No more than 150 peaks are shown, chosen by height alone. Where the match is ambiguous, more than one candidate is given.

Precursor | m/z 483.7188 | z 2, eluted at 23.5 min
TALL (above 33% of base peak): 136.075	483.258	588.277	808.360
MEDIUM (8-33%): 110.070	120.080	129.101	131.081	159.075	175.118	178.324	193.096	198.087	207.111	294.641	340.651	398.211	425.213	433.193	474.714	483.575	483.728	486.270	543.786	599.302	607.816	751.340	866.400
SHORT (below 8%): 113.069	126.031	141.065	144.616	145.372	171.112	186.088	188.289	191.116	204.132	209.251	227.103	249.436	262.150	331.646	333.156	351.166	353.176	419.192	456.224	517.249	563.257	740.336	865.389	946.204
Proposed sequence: GTGYYYSR
Certainty: firm
Modifications: none; Chemical formula: C44H59N11O14; Monoisotopic mass: 965.4243 Da; Precursor mass error: -1.3 ppm; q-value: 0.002
Ion assignments: y(1) 175.12; y(2) 262.15; y(3) 425.21; y(4) 588.28; y(4)^2 294.64; y(5) 751.34; y(6) 808.36; b(2) 159.08; b(2)-H2O 141.07; b(3)-H2O 198.09; a(2) 131.08; p-H2O^2 474.71; imm. Y 136.08

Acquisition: Organisms in this study: Yarrowia lipolytica and Rhodotorula toruloides. Conditions of this sample: strain: IFO0880; material: cells; method: label-free data-dependent acquisition, Orbitrap Fusion Lumos. Protease: trypsin. Fragmentation mode: HCD.